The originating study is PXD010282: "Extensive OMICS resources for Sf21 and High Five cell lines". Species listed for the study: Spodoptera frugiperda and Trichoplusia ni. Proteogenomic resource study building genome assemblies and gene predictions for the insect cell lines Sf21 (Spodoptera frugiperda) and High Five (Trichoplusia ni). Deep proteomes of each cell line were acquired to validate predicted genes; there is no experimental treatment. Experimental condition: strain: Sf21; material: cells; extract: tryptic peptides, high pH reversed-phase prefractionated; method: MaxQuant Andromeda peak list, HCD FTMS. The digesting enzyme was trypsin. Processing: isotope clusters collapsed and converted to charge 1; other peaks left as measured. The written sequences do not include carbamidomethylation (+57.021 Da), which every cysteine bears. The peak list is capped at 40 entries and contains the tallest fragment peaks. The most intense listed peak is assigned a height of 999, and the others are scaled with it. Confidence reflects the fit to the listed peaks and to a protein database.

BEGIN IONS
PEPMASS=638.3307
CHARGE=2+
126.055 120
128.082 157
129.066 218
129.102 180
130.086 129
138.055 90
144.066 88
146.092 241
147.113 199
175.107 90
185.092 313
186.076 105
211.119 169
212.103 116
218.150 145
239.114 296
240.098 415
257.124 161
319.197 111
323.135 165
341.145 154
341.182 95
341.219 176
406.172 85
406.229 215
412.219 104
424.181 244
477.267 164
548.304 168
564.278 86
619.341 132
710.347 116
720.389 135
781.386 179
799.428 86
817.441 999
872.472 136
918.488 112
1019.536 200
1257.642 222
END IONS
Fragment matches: 147.113 y1 +K | 218.150 y2 +A | 319.197 y3 +T | 406.229 y4 +S | 477.267 y5 +A | 548.304 y6 +A | 619.341 y7 +A | 720.389 y8 +T | 817.441 y9 +P | 918.488 y10 +T | 1019.536 y11 +T | 257.124 b2 +QQ | 129.102 y1-H2O | 130.086 y1-NH3 | 799.428 y9-H2O | 239.114 b2-H2O | 240.098 b2-NH3 | 341.145 b3-NH3 | 710.347 b7-H2O | 781.386 b8-H2O | 341.182 int PTAA | 412.219 int PTAAA
Candidate peptides:
* QQTTPTAAASTAK - 99%
Modifications: none
Explained intensity: 61%
Cleavages seen: 11 of 12
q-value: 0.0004
Observed mass: 1274.647 Da